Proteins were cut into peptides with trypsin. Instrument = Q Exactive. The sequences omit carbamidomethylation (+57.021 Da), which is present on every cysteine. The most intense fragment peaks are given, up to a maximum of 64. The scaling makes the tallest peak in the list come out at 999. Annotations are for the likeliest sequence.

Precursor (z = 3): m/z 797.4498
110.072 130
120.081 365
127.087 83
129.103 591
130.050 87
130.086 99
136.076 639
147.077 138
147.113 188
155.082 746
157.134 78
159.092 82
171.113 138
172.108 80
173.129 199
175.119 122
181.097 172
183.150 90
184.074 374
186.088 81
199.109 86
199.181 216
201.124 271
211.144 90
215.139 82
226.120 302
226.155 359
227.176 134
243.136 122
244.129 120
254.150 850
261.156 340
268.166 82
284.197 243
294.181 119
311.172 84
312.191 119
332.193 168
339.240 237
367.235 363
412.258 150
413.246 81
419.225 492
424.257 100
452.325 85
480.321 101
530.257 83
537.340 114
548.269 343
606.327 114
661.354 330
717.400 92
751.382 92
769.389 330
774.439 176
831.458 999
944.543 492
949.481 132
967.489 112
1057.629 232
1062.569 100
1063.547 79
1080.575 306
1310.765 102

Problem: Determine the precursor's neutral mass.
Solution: First m/z − 1.00728, then × 3: 2389.328 Da.

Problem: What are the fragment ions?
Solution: 147.113 (y1), 261.156 (y2), 332.193 (y3), 419.225 (y4), 548.269 (y5), 661.354 (y6), 774.439 (y7), 831.458 (y8), 944.543 (y9), 1057.629 (y10), 1310.765 (y13), 201.124 (b2), 606.327 (b5), 769.389 (b6), 967.489 (b8), 1080.575 (b9), 129.103 (y1-H2O), 130.086 (y1-NH3), 244.129 (y2-NH3), 530.257 (y5-H2O), 751.382 (b6-H2O), 949.481 (b8-H2O), 1062.569 (b9-H2O), 1063.547 (b9-NH3), 173.129 (a2), 127.087 (internal PG-CO), 155.082 (internal PG), 171.113 (internal LG), 181.097 (internal PT-H2O), 183.150 (internal LP-CO), 186.088 (internal AN), 199.109 (internal PT), 199.181 (internal IL-CO), 211.144 (internal LP), 215.139 (internal TL), 227.176 (internal IL), 243.136 (internal LE), 254.150 (internal PGV), 268.166 (internal LPG), 284.197 (internal ILG), 294.181 (internal PTL-H2O), 312.191 (internal PTL), 367.235 (internal LPGV), 480.321 (internal PGVIL), 537.340 (internal PGVILG), 136.076 (immonium Y)

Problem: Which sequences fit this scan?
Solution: ISYNKYPTLPGVILGLLESANK
Match probability: 0.99
Lower-ranked matches: n/a